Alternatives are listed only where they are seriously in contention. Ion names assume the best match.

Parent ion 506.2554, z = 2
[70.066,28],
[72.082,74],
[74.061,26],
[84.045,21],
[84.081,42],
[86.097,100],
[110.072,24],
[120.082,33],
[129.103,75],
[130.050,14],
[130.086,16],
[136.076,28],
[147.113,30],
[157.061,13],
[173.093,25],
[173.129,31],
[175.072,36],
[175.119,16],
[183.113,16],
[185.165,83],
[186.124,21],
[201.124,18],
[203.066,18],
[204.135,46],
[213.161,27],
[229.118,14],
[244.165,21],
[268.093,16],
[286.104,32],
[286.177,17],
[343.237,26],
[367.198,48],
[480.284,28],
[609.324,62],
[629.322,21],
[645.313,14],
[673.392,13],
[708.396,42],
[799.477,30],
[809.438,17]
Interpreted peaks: 147.113 y1 +K; 204.135 y2 +G; 367.198 y3 +Y; 480.284 y4 +L; 609.324 y5 +E; 708.396 y6 +V; 809.438 y7 +T; 203.066 b2 +DS; 645.313 b6; 129.103 y1-18; 130.086 y1-17; 186.124 y2-18; 286.104 b3-18; 175.072 a2; 173.129 int. TV-28; 183.113 int. TV-18; 201.124 int. TV; 229.118 int. VE; 72.082 imm V; 74.061 imm T; 84.045 imm E-18; 84.081 imm K-17; 86.097 imm L/I; 136.076 imm Y
Best match: DSTVELYGK
Match probability: 0.99
Also possible: n/a
Mods: none
Monoisotopic mass: 1010.4920 Da
Mass error: +4.2 ppm
Intensity explained: 68%
Cleavages seen: 7 of 8
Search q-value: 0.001
Organism: Verticillium dahliae
Residues whose order the peaks leave open: D1-S2

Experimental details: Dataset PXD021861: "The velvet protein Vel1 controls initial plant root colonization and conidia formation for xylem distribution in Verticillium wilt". Derived from Verticillium dahliae JR2. The sample: strain: JR2; material: mycelium; medium: potato dextrose medium; time: 72 h growth; extract: GFP-Trap affinity pull-down. The enzyme used for digestion was trypsin. MS used: Q Exactive HF. Fragment m/z values are singly charged equivalents where a charge could be assigned, and as recorded otherwise.